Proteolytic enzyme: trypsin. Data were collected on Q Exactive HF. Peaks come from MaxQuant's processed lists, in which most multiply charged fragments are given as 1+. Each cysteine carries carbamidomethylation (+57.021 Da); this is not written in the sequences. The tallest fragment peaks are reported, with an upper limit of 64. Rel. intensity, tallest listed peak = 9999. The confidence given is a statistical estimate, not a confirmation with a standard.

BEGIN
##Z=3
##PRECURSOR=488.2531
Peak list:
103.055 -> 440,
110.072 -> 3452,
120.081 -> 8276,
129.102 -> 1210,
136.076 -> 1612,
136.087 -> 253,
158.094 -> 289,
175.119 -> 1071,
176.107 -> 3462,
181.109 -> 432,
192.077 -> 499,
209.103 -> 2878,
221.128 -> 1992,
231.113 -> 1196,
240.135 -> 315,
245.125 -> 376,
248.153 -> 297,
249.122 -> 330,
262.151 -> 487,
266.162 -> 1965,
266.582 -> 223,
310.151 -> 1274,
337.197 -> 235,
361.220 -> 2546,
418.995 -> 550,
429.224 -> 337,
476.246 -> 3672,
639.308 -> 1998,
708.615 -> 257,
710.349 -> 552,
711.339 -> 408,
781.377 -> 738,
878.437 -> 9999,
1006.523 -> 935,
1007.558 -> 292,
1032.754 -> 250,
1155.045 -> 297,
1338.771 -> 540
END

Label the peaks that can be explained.
y1	175.119
y2	262.151
y3	361.220
y4	476.246
y5	639.308
y6	710.349
y7	781.377
y8	878.437
y9	1006.523
b2	249.122
y1-NH3	158.094
y2-NH3	245.125
b2-H2O	231.113
a2	221.128
internal AH-CO	181.109
internal AH	209.103
internal PAA	240.135
internal HK	266.162
internal TAH	310.151
internal AHK	337.197
H immonium	110.072
F immonium	120.081
Y immonium	136.076

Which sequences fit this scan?
FTAHKPAAYDVSR
Confidence: secure

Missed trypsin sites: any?
Missed cleavages: none.

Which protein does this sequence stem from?
ATP synthase subunit d, mitochondrial (BJF96_g8769, A0A2J8CPM4), residues 75 to 87.

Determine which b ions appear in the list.
b2.

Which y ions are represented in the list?
y1, y2, y3, y4, y5, y6, y7, y8 and y9.